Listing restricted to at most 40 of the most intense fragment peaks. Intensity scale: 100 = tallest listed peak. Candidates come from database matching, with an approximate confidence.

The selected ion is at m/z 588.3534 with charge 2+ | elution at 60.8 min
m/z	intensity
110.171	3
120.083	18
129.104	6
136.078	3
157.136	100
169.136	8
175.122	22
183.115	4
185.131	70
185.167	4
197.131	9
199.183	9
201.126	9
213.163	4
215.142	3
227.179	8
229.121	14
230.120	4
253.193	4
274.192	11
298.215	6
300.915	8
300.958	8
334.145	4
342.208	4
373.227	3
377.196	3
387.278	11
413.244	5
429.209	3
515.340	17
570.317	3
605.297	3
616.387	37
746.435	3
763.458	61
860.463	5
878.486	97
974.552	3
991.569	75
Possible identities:
- ALLDFTQLVR - 99%
Mods: none | Calculated monoisotopic mass: 1174.6710 Da | Mass error: +18.0 ppm | Matched intensity: 88% | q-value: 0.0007 | Source protein: AraC family transcriptional regulator (CNY62_07665, A0A1D2KBL3) | Position in protein: 278-287 | Protein's organism: Brochothrix thermosphacta | Precursor neutral mass: 1174.692 Da
Marked peaks:
imm F: 120.083
a2: 157.136
y1: 175.122
b2: 185.131
internal-LV-CO: 185.167
internal-LL-CO: 199.183
internal-LD-CO: 201.126
internal-LV: 213.163
internal-LL: 227.179
internal-LD: 229.121
y2: 274.192
b3: 298.215
internal-LLD: 342.208
y6-H2O++: 373.227
y3: 387.278
b4: 413.244
y4: 515.340
y5: 616.387
y6-NH3: 746.435
y6: 763.458
y7: 878.486
y8-NH3: 974.552
y8: 991.569

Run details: The sample: material: bacterial cells; medium: meat simulation medium; time: exponential growth phase. Protein digestion was performed with trypsin. Instrument: Q Exactive HF-X; fragmentation: HCD.